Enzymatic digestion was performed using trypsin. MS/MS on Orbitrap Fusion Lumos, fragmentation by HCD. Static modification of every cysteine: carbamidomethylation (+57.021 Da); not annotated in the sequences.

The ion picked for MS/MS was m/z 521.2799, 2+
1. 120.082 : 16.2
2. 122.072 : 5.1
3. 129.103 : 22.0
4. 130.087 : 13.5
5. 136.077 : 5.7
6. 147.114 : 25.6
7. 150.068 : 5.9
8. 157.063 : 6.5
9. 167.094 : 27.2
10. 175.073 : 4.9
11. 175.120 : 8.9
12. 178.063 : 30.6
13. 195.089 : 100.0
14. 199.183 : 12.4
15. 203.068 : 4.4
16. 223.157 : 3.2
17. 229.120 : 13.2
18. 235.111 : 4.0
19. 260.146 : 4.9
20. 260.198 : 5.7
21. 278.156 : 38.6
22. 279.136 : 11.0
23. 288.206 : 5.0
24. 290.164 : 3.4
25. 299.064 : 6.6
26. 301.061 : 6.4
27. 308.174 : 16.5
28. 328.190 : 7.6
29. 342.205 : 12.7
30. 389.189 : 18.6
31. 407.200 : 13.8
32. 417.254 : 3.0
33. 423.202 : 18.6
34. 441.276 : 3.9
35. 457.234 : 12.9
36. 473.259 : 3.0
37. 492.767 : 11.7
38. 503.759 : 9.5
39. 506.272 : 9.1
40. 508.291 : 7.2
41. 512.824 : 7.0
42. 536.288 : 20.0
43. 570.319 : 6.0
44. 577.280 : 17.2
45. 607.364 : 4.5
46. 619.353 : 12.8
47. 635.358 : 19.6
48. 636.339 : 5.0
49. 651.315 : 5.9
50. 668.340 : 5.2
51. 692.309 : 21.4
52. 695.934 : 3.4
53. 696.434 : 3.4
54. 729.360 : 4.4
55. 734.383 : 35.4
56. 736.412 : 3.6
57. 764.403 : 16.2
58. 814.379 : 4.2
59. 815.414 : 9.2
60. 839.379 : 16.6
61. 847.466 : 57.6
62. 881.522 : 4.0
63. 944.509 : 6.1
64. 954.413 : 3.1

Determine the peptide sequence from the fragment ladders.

The uncharged mass of the precursor at m/z 521.2799 (2+) is 1040.545 Da.

Take water plus a proton (19.018) as the start and read the y series from the C-terminus:
y1 147.114: +128.096 = K
y2 278.156: +131.042 = M
y3 407.200: +129.044 = E
y4 506.272: +99.072 = V
y5 619.353: +113.081 = L/I
y6 734.383: +115.030 = D
y7 847.466: +113.083 = L/I
Delta mass, final y ion to intact peptide (MH+): 194.09 = a gap that may be G + H, or P + P (this step gives no order)

The b-ion series, read from the N-terminus, with a start of 1.007 (one proton):
b2 195.089: +194.082 = a gap that may be G + H (this step gives no order)
b3 308.174: +113.085 = L/I
b4 423.202: +115.028 = D
b5 536.288: +113.086 = L/I
b6 635.358: +99.070 = V
b7 764.403: +129.045 = E
What is left from the last b ion to MH+ less water: 259.14 = a gap that may be K + M (this step gives no order)

The steps fix <gap 194.082>LDLVEMK, where a mass stands for residues that they leave open. I and L are not distinguished.

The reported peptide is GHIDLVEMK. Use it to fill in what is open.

- GH: calculated 194.080, observed 194.082
Calculated mass 1040.532 Da; observed 1040.545 Da.

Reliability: near certain
Ions assigned: b2 at 195.089, y7 at 847.466, y2 at 278.156, y6 at 734.383, a2 at 167.094, y1 at 147.114, y1-H2O at 129.103, b5 at 536.288, b6 at 635.358, y3-H2O at 389.189, b4 at 423.202, b3 at 308.174, b7 at 764.403, y3 at 407.200, y1-NH3 at 130.087, internal ID at 229.120, internal DLVE at 457.234, y5 at 619.353, internal IDL at 342.205, y8 2+ at 492.767, y4 at 506.272, internal DLV at 328.190, a5 at 508.291, y2-H2O at 260.146, a6 at 607.364, internal IDLV at 441.276, b3-H2O at 290.164